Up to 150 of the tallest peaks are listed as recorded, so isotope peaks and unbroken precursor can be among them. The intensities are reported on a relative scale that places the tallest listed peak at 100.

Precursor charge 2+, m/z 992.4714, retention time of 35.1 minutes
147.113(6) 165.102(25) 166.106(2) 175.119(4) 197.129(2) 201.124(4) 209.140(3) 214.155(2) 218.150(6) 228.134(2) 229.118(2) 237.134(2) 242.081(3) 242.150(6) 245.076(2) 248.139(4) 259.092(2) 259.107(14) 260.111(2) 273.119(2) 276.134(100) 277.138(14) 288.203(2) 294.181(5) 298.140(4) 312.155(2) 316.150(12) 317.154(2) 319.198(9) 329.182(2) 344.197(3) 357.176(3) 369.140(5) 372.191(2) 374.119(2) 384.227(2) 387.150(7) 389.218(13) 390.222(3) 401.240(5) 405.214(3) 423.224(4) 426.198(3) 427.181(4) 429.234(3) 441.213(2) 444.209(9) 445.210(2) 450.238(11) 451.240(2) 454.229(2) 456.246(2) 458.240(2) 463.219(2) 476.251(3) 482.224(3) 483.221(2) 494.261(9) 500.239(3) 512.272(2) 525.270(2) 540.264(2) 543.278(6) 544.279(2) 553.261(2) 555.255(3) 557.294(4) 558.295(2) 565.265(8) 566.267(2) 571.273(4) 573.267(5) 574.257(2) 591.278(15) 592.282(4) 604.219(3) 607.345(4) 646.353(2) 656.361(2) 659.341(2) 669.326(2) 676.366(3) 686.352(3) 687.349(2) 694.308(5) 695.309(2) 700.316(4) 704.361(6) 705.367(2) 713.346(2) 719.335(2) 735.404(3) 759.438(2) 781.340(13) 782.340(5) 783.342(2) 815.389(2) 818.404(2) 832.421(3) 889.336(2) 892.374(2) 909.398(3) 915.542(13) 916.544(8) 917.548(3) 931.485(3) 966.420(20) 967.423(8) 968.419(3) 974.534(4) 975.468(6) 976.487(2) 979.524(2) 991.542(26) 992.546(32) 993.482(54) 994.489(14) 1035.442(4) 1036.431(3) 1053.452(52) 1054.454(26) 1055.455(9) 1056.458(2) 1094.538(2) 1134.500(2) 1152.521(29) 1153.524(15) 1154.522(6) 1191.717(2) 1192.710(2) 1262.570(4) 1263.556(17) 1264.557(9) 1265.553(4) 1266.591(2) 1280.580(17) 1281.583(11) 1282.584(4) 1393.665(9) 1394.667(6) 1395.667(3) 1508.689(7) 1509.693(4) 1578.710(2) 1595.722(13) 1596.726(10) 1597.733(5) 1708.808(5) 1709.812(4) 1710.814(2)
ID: FQISDIQVSGQSEDMTAK (99%)
PTMs: none; Cleavages seen: 16 of 17; Taxon: Homo sapiens; Order not shown by the fragments: F1-Q2
Annotation:
y1: 147.113
y2: 218.150
y3: 319.198
y4: 450.238
y5: 565.265
y6: 694.308
y7: 781.340
y8: 909.398
y9: 966.420
y10: 1053.452
y11: 1152.521
y12: 1280.580
y13: 1393.665
y14: 1508.689
y15: 1595.722
y16: 1708.808
b2: 276.134
b3: 389.218
b4: 476.251
b5: 591.278
b6: 704.361
b7: 832.421
b8: 931.485
y2-NH3: 201.124
y8-NH3: 892.374
y10-H2O: 1035.442
y10-NH3: 1036.431
y11-H2O: 1134.500
y12-H2O: 1262.570
y12-NH3: 1263.556
b2-NH3: 259.107
b3-NH3: 372.191
b4-H2O: 458.240
b5-H2O: 573.267
b5-NH3: 574.257
b6-H2O: 686.352
b7-NH3: 815.389
a2: 248.139
a6: 676.366
int. QI-CO: 214.155
int. QV: 228.134
int. DI: 229.118
int. QI: 242.150
int. ED: 245.076
int. SGQ: 273.119
int. ISD-H2O: 298.140
int. ISD: 316.150
int. QIS: 329.182
int. DIQ: 357.176
int. ISDI: 429.234
int. QISD: 444.209
int. DIQV: 456.246
b2-NH3+i: 260.111
b2+i: 277.138
int. ISD+i: 317.154
b3+i: 390.222
int. QISD+i: 445.210
y4+i: 451.240
y5+i: 566.267
b5+i: 592.282
y6+i: 695.309
b6+i: 705.367
y7+i: 782.340
y7+2i: 783.342
y9+i: 967.423
y9+2i: 968.419
y10+i: 1054.454
y10+2i: 1055.455
y10+3i: 1056.458
y11+i: 1153.524
y11+2i: 1154.522
y12-NH3+i: 1264.557
y12-NH3+2i: 1265.553
y12+i: 1281.583
y12+2i: 1282.584
y13+i: 1394.667
y13+2i: 1395.667
y14+i: 1509.693
y15+i: 1596.726
y15+2i: 1597.733
y16+i: 1709.812
y16+2i: 1710.814

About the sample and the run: The sample derives from Homo sapiens. Conditions of this sample: material: protein complex of calmodulin and plectin actin-binding domain; treatment: cross-linking with DSS (disuccinimidyl suberate); method: LC-MS/MS, Q Exactive. Peptide fragmentation: HCD.